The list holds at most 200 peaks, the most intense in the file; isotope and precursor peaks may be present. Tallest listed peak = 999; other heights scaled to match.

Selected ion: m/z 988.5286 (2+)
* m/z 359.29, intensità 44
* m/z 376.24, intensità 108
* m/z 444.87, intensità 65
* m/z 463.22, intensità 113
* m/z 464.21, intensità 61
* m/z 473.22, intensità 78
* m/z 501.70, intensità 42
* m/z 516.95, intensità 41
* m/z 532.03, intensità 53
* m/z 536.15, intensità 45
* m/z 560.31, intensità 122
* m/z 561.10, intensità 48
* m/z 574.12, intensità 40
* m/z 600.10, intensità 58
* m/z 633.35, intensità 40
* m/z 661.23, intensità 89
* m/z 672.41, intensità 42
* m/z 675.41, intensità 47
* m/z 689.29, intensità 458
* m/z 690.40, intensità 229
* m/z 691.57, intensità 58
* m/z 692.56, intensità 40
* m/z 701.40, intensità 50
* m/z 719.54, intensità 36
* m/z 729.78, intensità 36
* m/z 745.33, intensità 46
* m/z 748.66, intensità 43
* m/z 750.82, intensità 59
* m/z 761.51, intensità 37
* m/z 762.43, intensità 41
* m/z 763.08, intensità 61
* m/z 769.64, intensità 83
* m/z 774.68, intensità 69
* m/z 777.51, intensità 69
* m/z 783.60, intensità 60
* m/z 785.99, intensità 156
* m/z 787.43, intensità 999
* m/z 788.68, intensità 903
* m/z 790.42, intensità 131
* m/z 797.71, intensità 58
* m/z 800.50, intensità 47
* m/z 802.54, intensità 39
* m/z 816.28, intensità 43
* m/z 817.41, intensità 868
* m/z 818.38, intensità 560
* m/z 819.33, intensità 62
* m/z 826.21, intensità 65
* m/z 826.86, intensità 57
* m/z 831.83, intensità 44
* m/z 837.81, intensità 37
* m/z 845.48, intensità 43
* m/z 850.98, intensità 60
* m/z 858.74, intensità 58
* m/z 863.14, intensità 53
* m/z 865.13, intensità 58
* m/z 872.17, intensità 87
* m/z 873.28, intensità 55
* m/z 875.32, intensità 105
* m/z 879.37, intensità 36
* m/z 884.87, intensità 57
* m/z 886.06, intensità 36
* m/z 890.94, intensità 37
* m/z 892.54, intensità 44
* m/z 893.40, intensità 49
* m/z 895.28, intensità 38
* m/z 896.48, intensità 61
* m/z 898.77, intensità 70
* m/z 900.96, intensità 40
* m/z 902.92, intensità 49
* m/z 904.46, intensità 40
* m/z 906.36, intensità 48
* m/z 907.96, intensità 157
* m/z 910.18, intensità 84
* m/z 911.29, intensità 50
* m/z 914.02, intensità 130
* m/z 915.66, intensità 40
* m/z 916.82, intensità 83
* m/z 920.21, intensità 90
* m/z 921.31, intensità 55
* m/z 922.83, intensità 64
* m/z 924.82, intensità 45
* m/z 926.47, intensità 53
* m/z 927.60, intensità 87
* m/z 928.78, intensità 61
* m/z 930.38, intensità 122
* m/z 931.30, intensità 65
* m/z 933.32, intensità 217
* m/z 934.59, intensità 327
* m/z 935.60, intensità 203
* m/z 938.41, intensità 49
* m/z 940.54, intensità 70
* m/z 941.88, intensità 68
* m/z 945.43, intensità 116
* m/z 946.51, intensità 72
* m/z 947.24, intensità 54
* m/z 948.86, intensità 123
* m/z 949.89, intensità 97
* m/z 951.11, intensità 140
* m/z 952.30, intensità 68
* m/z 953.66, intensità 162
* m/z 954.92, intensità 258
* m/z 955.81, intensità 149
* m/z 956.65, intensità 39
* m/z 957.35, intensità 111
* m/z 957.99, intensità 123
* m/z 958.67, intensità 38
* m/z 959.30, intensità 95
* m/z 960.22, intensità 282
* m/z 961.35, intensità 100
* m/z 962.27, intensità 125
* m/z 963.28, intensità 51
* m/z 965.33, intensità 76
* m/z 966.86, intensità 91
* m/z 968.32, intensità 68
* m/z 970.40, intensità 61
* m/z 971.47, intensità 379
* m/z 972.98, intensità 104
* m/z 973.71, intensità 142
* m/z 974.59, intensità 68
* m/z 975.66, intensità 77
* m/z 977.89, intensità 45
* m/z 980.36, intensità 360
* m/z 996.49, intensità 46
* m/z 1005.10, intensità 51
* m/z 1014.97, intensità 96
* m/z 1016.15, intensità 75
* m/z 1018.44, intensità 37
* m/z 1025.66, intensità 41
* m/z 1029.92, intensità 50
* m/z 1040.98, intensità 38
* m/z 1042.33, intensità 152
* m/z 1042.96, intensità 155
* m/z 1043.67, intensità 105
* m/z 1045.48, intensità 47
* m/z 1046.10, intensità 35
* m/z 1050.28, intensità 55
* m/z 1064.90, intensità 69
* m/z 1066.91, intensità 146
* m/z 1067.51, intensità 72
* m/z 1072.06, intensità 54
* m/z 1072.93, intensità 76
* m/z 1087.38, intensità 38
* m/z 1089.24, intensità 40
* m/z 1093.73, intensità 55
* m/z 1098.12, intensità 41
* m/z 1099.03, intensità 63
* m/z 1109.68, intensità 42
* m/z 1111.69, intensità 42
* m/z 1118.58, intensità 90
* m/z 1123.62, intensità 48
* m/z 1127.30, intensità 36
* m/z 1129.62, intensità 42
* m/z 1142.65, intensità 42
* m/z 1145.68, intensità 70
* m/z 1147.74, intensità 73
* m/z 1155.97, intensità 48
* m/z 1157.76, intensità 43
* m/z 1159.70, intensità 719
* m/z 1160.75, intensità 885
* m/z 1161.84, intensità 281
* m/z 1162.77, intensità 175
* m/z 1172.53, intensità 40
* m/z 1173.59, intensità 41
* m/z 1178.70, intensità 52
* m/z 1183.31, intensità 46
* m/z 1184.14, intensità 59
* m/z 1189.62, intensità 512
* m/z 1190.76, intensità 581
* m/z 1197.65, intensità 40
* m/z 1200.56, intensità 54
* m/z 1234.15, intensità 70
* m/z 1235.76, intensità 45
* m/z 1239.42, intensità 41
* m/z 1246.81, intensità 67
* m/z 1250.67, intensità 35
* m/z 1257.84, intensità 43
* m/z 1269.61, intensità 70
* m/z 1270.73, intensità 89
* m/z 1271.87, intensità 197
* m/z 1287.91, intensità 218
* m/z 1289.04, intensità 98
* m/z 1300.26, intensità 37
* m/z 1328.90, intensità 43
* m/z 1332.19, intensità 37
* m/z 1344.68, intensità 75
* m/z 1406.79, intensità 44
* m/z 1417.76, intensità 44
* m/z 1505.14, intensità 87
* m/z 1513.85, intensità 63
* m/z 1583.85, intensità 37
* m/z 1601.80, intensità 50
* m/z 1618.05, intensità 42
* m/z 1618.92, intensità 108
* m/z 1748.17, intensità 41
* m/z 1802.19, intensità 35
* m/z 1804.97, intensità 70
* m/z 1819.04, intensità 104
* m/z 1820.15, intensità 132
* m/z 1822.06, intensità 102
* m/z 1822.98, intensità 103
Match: [+229.1629]-ENSEQPQFPGK[+42.0106]SK[+229.1629] - very strong, 99%
PTMs: a TMT 6/10/11-plex tag on the N-terminus, acetylation on K11 and a TMT 6/10/11-plex tag on K13
Formula: C81[13C]8H140N20[15N]2O28
Monoisotopic mass: 1975.0417 Da
Precursor error: +0.5 ppm
Intensity explained: 29%
Source protein: Bromodomain and PHD finger-containing protein 3 (BRPF3, Q9ULD4)
Residues: 79-91
Neutral mass: 1975.043 Da
What each peak is:
* 376.24 = y1
* 463.22 = y2
* 473.22 = b2
* 560.31 = b3
* 633.35 = y3
* 661.23 = a4
* 689.29 = b4
* 787.43 = y5
* 817.41 = b5
* 818.38 = b5 13C
* 896.48 = b6-H2O
* 934.59 = y6
* 935.60 = y6 13C
* 980.36 = precursor-NH3^2+
* 1042.33 = b7
* 1159.70 = y8
* 1172.53 = b8-NH3
* 1189.62 = b8
* 1270.73 = y9-NH3
* 1287.91 = y9
* 1289.04 = y9 13C
* 1513.85 = b11
* 1583.85 = b12-NH3

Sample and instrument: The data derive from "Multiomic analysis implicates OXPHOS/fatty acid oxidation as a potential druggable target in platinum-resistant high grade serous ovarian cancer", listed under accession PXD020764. The sample comes from Homo sapiens. Cell lysates digested, acetyl-lysine peptides enriched with an antibody, TMT-10plex labelled with a pooled bridge channel, analysed by LC-MS/MS on an Orbitrap Fusion. Experimental condition: material: cells; health: high grade serous ovarian cancer; extract: acetyl-lysine peptide enrichment (acetylome); multiplexed conditions: cell line pairs (platinum-sensitive and resistant), carboplatin 8 h, 24 h or vehicle, plus bridge channel. Cleaved with trypsin. Recorded with CID fragmentation (instrument: Orbitrap Fusion). MS2 resolution: low (0.5 m/z tolerance).